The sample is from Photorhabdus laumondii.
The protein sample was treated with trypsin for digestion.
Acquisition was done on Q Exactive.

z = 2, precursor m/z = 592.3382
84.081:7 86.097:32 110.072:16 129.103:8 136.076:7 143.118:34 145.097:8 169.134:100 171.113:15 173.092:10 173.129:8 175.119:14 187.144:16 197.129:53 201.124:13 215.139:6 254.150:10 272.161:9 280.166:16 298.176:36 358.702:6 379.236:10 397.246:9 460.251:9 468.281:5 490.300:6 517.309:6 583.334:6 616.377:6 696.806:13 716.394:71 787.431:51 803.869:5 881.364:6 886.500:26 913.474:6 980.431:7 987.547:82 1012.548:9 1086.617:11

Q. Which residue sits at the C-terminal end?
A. Arginine, R.

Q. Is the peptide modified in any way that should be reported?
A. No modification to report.

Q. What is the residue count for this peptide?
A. A total of 11 residues.

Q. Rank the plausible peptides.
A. PVTVAPETTLR
Match probability: 99%

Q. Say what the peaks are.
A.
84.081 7 ?
86.097 32 Imm-L/I
110.072 16 ?
129.103 8 ?
136.076 7 ?
143.118 34 internal-VA-CO
145.097 8 ?
169.134 100 a2
171.113 15 internal-VA
173.092 10 ?
173.129 8 internal-VT-CO
175.119 14 y1
187.144 16 internal-TL-CO
197.129 53 b2
201.124 13 internal-VT
215.139 6 internal-TL
254.150 10 internal-TVA-H2O
272.161 9 internal-TVA
280.166 16 b3-H2O
298.176 36 b3
358.702 6 y6^2
379.236 10 b4-H2O
397.246 9 b4
460.251 9 ?
468.281 5 b5
490.300 6 y4
517.309 6 ?
583.334 6 precursor-H2O^2
616.377 6 ?
696.806 13 ?
716.394 71 y6
787.431 51 y7
803.869 5 ?
881.364 6 ?
886.500 26 y8
913.474 6 ?
980.431 7 ?
987.547 82 y9
1012.548 9 ?
1086.617 11 y10

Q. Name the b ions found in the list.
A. b2, b3, b4 and b5.

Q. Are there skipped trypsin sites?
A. Missed cleavages: none.